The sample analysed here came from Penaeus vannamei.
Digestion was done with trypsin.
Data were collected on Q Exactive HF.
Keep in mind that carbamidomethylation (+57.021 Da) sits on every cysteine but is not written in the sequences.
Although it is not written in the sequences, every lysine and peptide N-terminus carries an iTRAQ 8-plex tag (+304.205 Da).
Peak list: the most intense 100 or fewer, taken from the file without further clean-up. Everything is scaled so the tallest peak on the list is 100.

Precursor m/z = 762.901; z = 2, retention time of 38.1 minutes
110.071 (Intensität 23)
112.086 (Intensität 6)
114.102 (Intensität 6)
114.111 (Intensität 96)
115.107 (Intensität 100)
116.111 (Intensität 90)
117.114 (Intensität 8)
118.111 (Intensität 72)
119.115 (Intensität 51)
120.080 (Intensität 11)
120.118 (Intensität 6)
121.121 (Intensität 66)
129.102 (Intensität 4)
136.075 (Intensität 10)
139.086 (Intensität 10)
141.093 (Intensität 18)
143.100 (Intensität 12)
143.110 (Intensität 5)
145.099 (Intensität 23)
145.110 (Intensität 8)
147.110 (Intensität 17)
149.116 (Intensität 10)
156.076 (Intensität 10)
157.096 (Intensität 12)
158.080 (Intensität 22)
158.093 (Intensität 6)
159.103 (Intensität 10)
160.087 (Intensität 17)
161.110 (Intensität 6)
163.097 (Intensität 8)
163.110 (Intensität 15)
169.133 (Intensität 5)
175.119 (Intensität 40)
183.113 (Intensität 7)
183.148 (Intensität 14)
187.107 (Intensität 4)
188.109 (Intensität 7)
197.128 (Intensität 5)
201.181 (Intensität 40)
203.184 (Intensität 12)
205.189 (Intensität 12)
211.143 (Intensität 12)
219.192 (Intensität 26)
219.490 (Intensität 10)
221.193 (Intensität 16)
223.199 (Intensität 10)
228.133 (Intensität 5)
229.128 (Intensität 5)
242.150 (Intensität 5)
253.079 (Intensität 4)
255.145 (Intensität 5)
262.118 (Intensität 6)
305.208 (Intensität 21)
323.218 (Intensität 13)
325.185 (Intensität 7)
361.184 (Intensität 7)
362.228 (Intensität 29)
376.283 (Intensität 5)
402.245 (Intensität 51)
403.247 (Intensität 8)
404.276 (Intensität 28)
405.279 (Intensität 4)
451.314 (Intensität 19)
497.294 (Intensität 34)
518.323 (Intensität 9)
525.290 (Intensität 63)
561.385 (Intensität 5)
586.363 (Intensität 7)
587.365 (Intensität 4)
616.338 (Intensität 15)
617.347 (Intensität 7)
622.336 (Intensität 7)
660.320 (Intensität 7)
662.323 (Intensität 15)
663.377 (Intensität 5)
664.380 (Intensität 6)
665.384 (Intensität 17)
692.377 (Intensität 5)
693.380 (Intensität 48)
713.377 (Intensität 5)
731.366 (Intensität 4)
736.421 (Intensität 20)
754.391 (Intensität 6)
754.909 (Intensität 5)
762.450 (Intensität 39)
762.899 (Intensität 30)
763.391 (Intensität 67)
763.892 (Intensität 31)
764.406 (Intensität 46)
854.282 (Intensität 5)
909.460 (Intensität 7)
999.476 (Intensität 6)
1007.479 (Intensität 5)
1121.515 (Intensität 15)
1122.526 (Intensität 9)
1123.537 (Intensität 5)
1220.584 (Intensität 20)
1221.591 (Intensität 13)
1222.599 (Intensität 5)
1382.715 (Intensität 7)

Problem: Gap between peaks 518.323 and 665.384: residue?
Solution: The interval measures 147.061 and matches phenylalanine (F), residue mass 147.068.

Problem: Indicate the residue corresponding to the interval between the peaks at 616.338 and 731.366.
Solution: Spacing 115.028 -> aspartate (D), residue mass 115.027.

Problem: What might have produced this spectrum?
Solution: VNFEDVDGVAR
Match probability: 99%

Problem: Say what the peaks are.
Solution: R-17 immonium at 112.09, reporter at 114.10, reporter at 114.11, reporter at 115.11, reporter at 116.11, reporter at 117.11, reporter at 118.11, reporter at 119.12, reporter at 120.12, reporter at 121.12, y1-17 at 158.09, y1 at 175.12, y2-17 at 229.13, a1 at 376.28, y4 at 402.25, y4 isotope at 403.25, b1 at 404.28, b1 isotope at 405.28, b2 at 518.32, y6 at 616.34, y6 isotope at 617.35, b3 at 665.38, y7 at 731.37, p-17^2 at 754.39, p^2 at 762.90, b5 at 909.46, y9 at 1007.48, y10 at 1121.52, y10 isotope at 1122.53, y10 2nd isotope at 1123.54

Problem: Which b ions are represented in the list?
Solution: b1, b2, b3 and b5.

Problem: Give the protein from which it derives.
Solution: Hemocyanin (A0A088MK65), residues 292 to 302 (shared; other genes: 3).

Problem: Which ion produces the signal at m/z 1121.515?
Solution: The peak at m/z 1121.515 is y10: the last 10 residues (NFEDVDGVAR), charge 1+.

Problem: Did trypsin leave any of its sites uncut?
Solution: Zero.